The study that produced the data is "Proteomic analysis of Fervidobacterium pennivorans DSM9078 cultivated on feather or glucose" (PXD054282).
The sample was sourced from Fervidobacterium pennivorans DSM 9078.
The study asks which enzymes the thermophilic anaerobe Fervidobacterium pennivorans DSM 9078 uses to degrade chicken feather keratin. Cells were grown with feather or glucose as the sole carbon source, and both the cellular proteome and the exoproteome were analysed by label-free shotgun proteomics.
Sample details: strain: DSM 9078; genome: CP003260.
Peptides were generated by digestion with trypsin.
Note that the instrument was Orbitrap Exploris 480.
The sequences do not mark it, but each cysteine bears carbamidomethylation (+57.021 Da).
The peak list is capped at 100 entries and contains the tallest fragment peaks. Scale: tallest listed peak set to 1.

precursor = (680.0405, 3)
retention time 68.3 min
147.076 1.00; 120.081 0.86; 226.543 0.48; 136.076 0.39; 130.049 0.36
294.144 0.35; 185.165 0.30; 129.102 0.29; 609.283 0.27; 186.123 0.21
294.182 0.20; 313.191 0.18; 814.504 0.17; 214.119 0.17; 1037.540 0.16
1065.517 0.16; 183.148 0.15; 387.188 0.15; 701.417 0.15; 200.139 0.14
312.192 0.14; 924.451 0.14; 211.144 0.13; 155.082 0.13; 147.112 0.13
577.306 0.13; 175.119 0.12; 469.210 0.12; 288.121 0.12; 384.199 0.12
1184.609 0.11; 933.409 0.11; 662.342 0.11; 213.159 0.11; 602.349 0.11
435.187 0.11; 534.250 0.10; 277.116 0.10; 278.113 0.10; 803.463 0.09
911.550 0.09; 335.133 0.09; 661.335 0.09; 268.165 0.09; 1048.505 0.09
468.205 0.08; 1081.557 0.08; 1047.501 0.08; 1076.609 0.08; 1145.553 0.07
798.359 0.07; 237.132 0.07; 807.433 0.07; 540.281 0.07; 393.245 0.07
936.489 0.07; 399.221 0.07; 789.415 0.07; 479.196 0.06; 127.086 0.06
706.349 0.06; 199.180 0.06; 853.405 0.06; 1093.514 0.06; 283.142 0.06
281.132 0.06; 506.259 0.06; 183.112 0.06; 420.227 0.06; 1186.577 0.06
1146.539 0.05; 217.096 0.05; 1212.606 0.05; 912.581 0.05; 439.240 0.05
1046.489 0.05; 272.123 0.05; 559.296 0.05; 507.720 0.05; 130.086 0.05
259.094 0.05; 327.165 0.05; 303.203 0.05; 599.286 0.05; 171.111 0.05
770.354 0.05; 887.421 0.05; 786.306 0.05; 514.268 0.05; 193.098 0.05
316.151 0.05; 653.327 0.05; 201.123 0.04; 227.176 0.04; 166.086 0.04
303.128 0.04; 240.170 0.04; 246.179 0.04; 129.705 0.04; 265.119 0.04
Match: YTSEKVTSNTLIVAIDGVK
How sure: fairly high, 90%
Modified residues: none | Formula: C90H152N22O31 | Monoisotopic mass: 2037.0994 Da | Matched intensity: 15% | Taxon: Fervidobacterium pennivorans | Stretches of unproven order: Y1-T2, S3-K5, V6-L11, A14-D16
Marked peaks: 129.102 -> y1-H2O+ | 130.086 -> y1-NH3+ | 136.076 -> imm. Y | 147.112 -> y1+ | 246.179 -> y2+ | 265.119 -> b2+ | 303.203 -> y3+ | 602.349 -> y6+ | 609.283 -> b5+ | 701.417 -> y7+ | 814.504 -> y8+ | 1093.514 -> b10-H2O+
Probable co-eluting peptide: IVEENEHFIAFEPYAAR, 3+, precursor 679.00. Ions: 175.119 -> y1+ | 213.159 -> b2+ | 577.306 -> y5+ | 706.349 -> y6+ | 924.451 -> y8+ | 1037.540 -> y9+ | 1184.609 -> y10+